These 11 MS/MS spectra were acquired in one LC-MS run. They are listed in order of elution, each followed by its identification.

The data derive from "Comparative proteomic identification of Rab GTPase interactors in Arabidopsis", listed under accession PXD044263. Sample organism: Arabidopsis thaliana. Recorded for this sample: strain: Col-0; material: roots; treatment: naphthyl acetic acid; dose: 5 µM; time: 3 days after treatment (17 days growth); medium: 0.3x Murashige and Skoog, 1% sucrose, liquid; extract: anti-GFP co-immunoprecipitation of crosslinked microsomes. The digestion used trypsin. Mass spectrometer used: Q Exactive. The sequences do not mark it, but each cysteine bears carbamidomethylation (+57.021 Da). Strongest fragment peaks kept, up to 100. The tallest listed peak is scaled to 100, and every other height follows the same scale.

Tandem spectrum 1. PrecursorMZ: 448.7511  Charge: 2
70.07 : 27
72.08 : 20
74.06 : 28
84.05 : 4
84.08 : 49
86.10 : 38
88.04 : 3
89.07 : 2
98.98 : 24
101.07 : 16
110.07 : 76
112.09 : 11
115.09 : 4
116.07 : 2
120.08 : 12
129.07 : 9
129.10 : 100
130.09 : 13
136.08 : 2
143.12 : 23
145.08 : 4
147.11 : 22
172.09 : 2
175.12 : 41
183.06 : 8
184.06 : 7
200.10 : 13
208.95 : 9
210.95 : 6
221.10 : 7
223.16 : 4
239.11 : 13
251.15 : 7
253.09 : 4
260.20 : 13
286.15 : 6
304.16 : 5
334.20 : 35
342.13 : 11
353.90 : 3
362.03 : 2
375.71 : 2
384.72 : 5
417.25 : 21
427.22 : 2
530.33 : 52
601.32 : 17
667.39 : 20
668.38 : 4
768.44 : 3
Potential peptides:
1. GATHLLER	99%
Assignments: y1 = 175.12 | y2 = 304.16 | y3 = 417.25 | y4 = 530.33 | y5 = 667.39 | y5^2 = 334.20 | y6 = 768.44 | y6^2 = 384.72 | b2 = 129.07 | y2-18 = 286.15 | y6-18^2 = 375.71 | a2 = 101.07 | int TH-18 = 221.10 | int HL-28 = 223.16 | int TH = 239.11 | int HL = 251.15 | imm. T = 74.06 | imm. E-18 = 84.05 | imm. L/I = 86.10 | imm. H = 110.07 | imm. R-17 = 112.09

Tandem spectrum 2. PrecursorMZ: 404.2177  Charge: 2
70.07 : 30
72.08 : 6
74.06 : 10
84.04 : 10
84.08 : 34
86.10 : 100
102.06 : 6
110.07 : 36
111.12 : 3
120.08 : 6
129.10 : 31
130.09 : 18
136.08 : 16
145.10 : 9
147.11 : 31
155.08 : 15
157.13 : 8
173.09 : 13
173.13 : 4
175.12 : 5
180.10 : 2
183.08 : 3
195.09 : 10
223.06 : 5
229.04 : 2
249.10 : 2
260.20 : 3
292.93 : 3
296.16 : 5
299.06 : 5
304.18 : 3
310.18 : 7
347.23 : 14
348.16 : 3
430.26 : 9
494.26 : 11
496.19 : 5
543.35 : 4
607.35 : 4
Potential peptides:
1. EALM[Oxidation]SLK	99%
Assignments: y1 = 147.11 | y2 = 260.20 | y3 = 347.23 | y4 = 494.26 | y5 = 607.35 | y5^2 = 304.18 | y1-18 = 129.10 | y1-17 = 130.09 | y4-64 = 430.26 | y5-64 = 543.35 | b2-18 = 183.08 | b3-18 = 296.16 | a1 = 102.06 | a2 = 173.09 | int LM[Oxidation]S = 348.16 | imm. E-18 = 84.04 | imm. K-17 = 84.08 | imm. L/I = 86.10

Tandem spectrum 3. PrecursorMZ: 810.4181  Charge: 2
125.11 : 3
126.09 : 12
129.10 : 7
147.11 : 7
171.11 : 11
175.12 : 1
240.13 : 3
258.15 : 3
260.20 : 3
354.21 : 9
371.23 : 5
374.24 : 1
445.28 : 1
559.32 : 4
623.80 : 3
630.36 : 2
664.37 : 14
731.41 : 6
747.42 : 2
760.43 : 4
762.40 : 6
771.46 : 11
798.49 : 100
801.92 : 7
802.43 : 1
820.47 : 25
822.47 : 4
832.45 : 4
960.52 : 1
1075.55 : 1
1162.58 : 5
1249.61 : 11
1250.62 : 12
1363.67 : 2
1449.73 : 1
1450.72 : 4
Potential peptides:
1. VASLMSEKQELEQK	90%
Assignments: y1 = 147.11 | y10 = 1249.61 | y12 = 1449.73 | b2 = 171.11 | b3 = 258.15 | b4 = 371.23 | y1-18 = 129.10 | b3-18 = 240.13 | prec-17^2 = 801.92 | y10 iso1 = 1250.62

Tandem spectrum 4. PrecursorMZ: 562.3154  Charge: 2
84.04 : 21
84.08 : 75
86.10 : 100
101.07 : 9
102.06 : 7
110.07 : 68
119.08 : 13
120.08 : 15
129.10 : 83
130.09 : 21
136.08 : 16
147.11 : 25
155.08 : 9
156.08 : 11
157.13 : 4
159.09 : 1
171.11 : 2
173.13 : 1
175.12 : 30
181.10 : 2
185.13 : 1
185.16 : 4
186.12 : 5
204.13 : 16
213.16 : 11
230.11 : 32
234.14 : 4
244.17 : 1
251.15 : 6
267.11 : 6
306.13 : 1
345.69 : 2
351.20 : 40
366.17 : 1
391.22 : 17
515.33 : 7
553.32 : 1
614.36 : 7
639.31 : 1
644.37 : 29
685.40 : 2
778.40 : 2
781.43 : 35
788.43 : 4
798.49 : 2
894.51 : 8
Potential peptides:
1. TQIHEVLQR	98%
Assignments: y1 = 175.12 | y4 = 515.33 | y5 = 644.37 | y6 = 781.43 | y6^2 = 391.22 | y7 = 894.51 | b2 = 230.11 | prec-18^2 = 553.32 | int VL-28 = 185.16 | int VL = 213.16 | int IH = 251.15 | int HE = 267.11 | imm. E-18 = 84.04 | imm. L/I = 86.10 | imm. Q = 101.07 | imm. E = 102.06 | imm. H = 110.07

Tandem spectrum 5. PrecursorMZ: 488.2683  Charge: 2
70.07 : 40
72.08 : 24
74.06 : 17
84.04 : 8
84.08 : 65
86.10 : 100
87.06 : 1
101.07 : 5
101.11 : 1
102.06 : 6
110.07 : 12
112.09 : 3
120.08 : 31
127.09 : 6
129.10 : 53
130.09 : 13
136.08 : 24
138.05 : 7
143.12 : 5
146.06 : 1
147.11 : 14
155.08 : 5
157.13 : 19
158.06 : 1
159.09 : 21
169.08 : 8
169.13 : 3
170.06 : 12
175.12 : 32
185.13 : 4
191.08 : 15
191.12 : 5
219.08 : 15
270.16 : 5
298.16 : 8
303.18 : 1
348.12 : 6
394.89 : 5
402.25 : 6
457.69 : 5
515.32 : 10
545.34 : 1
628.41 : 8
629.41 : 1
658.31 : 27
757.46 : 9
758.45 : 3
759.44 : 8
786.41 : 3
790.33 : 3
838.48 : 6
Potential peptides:
1. M[Oxidation]AEILVQR	99%
Assignments: y1 = 175.12 | y2 = 303.18 | y3 = 402.25 | y4 = 515.32 | y5 = 628.41 | y6 = 757.46 | b2 = 219.08 | b3 = 348.12 | b2-64 = 155.08 | a2 = 191.08 | imm. V = 72.08 | imm. E-18 = 84.04 | imm. L/I = 86.10 | imm. Q = 101.07 | imm. E = 102.06 | imm. R-17 = 112.09

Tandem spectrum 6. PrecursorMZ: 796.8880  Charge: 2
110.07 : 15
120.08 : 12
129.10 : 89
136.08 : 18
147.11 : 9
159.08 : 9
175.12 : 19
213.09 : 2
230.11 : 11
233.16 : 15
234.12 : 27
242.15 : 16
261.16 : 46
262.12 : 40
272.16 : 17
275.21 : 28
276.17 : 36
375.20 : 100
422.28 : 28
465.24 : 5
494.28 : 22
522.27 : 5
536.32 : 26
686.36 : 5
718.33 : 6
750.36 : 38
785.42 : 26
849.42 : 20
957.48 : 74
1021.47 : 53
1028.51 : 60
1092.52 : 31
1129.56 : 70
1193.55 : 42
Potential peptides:
1. SAIQTAGDVTQM[Oxidation]QAR	99%
Assignments: y1 = 175.12 | y6 = 750.36 | y7 = 849.42 | y9 = 1021.47 | y10 = 1092.52 | y11 = 1193.55 | b2 = 159.08 | b3 = 272.16 | y6-64 = 686.36 | y7-64 = 785.42 | y9-64 = 957.48 | y10-64 = 1028.51 | y11-64 = 1129.56 | int TAG = 230.11

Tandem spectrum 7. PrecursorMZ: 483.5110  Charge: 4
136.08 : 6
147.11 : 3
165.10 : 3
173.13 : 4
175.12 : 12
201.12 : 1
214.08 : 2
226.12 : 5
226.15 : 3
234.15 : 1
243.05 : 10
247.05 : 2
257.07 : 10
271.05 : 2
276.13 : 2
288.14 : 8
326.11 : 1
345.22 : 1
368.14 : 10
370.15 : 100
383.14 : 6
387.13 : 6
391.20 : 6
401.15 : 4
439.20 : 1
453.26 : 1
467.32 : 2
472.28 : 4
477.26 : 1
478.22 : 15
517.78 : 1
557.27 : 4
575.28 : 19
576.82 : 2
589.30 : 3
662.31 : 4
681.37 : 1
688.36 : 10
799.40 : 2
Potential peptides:
1. KTELPKPQFTVSPSTDR	90%
Assignments: y1 = 175.12 | y3 = 391.20 | y4 = 478.22 | y5 = 575.28 | y5^2 = 288.14 | y6 = 662.31 | b4 = 472.28 | y5-18 = 557.27 | b8-17^2 = 453.26 | b10-18^2 = 576.82

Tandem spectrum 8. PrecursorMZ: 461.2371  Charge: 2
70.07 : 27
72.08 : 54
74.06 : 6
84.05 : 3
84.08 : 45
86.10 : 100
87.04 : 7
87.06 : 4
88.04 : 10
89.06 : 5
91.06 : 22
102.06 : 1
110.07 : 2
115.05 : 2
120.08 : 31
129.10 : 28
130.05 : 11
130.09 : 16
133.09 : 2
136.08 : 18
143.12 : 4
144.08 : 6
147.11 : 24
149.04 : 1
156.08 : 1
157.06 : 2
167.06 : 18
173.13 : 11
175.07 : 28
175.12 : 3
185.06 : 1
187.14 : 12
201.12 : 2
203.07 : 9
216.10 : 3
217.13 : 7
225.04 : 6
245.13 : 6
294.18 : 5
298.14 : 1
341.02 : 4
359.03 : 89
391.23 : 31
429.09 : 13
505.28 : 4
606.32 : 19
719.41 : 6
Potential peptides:
1. DSLTNPFK	99%
Assignments: y1 = 147.11 | y2 = 294.18 | y3 = 391.23 | y4 = 505.28 | y5 = 606.32 | y6 = 719.41 | b2 = 203.07 | y1-18 = 129.10 | y1-17 = 130.09 | b2-18 = 185.06 | b3-18 = 298.14 | a1 = 88.04 | a2 = 175.07 | int SL-28 = 173.13 | int SL = 201.12 | int TN = 216.10 | int PF-28 = 217.13 | int PF = 245.13 | imm. P = 70.07 | imm. T = 74.06 | imm. K-17 = 84.08 | imm. L/I = 86.10 | imm. N = 87.06 | imm. F = 120.08

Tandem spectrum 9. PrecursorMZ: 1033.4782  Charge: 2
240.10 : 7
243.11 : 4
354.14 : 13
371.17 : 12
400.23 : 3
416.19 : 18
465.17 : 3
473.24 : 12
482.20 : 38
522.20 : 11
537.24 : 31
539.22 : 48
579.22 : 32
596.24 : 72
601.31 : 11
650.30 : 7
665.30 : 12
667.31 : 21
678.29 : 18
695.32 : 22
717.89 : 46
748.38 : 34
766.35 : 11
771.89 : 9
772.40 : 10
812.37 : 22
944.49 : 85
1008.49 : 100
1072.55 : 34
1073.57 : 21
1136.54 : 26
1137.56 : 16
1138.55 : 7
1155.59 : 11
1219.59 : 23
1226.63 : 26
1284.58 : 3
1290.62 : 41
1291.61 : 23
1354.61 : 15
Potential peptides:
1. QQNQGGVAM[Oxidation]GAPVFQGGM[Oxidation]TR	90%
Assignments: y5 = 537.24 | y6 = 665.30 | y7 = 812.37 | y9 = 1008.49 | y11 = 1136.54 | y13 = 1354.61 | b3 = 371.17 | y5-64 = 473.24 | y7-64 = 748.38 | y9-64 = 944.49 | y11-64 = 1072.55 | y12-64 = 1219.59 | y13-64 = 1290.62 | b2-17 = 240.10 | b3-17 = 354.14 | b4-17 = 482.20 | b5-17 = 539.22 | b6-17 = 596.24 | b7-17 = 695.32 | b8-17 = 766.35 | int QN = 243.11

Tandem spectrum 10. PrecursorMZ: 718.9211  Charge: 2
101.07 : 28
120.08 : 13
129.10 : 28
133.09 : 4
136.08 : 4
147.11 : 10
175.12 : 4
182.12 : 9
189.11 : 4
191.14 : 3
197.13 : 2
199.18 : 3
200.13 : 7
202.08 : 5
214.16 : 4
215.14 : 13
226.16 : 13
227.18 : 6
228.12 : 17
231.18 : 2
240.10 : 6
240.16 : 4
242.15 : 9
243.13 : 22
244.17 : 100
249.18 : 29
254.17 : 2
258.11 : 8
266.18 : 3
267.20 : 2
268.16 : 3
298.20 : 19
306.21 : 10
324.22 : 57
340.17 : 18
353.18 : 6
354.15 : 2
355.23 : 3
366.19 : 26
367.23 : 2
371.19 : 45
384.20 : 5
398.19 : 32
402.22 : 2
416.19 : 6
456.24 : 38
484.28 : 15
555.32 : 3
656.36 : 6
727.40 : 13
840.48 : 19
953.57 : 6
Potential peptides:
1. IEQLILATVPDPK	99%
Assignments: y1 = 147.11 | y2 = 244.17 | y4 = 456.24 | y5 = 555.32 | y6 = 656.36 | y7 = 727.40 | y8 = 840.48 | y9 = 953.57 | b2 = 243.13 | b3 = 371.19 | b4 = 484.28 | y1-18 = 129.10 | y2-18 = 226.16 | b3-18 = 353.18 | a2 = 215.14 | int VP = 197.13 | int LI-28 = 199.18 | int QL-28 = 214.16 | int LI = 227.18 | int EQ-18 = 240.10 | int QL = 242.15 | int EQ = 258.11 | int QLI = 355.23 | imm. Q = 101.07

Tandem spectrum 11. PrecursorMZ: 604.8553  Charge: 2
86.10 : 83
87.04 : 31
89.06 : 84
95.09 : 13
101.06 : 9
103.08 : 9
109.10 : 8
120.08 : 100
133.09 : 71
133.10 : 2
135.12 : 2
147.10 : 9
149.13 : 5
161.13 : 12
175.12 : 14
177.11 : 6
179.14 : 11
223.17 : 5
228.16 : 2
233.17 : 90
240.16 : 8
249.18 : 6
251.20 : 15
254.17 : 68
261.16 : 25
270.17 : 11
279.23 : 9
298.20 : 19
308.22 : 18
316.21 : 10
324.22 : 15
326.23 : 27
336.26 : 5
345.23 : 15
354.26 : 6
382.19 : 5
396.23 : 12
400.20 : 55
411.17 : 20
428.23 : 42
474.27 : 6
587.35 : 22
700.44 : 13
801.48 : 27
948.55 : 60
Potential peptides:
1. FIFTLIEGLR	99%
Assignments: y1 = 175.12 | y3 = 345.23 | y4 = 474.27 | y5 = 587.35 | y6 = 700.44 | y7 = 801.48 | y8 = 948.55 | b2 = 261.16 | a2 = 233.17 | imm. L/I = 86.10 | imm. F = 120.08